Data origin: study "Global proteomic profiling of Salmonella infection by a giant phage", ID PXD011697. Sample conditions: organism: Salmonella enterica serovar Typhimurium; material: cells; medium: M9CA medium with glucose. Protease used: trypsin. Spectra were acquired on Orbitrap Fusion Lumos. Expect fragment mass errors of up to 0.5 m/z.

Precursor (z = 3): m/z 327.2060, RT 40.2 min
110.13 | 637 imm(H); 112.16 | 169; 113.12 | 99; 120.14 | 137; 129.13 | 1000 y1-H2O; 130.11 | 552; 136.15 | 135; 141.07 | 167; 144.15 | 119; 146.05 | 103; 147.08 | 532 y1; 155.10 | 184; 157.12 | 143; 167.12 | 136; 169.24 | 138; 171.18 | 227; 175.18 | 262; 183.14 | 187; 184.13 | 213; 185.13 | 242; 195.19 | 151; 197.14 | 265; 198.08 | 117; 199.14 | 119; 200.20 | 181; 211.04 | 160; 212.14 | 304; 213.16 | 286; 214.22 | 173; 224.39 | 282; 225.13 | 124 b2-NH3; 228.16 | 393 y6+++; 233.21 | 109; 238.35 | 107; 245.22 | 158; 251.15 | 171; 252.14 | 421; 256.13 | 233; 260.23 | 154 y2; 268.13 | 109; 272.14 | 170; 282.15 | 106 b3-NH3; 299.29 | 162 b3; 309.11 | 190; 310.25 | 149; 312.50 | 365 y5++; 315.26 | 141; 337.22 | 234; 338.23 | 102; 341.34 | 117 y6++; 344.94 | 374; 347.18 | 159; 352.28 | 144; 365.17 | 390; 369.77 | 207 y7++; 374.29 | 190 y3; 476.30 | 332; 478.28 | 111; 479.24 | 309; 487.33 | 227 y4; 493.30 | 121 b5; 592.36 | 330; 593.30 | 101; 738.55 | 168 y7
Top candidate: KLGGHLNIK
Confidence: 0.99
Chemical formula: C44H78N14O11
Theoretical neutral mass: 978.5974 Da
Precursor error: -1.3 ppm
Explained intensity: 31%